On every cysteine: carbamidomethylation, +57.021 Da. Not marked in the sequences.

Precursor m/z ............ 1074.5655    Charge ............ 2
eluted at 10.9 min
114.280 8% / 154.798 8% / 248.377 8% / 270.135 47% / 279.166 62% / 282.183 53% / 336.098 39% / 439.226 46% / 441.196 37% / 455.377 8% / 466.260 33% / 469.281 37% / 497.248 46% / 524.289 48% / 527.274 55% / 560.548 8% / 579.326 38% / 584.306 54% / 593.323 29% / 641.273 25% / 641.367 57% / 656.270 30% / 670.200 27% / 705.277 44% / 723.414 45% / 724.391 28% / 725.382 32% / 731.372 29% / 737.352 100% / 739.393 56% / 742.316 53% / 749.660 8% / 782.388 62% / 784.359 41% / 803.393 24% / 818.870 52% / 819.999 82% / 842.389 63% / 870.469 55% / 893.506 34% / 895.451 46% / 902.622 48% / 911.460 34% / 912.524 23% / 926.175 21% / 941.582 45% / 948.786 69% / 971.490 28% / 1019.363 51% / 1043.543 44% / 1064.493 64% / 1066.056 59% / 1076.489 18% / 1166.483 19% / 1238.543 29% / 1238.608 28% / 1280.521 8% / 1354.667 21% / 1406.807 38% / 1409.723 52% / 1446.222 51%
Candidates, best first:
- LDNLATLGIPIWVTEYDSK - weak
Neutral mass: 2147.116 Da
Labelled peaks: 1066.056 = precursor-NH3(2+), 527.274 = b5, 742.316 = y6, 439.226 = b4-NH3, 723.414 = b7-H2O, 1406.807 = b13, 893.506 = b9-H2O, 724.391 = b7-NH3, 641.273 = y5

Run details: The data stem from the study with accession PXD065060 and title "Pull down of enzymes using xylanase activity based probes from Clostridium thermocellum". Species of origin: Acetivibrio thermocellus DSM 2360. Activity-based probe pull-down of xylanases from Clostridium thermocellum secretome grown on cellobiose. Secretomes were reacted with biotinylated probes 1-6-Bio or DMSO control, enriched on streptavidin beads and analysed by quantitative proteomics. Recorded for this sample: strain: DSM 2360; material: secretome; medium: MTC medium with cellobiose. The proteins underwent trypsin digestion. Recorded on timsTOF HT.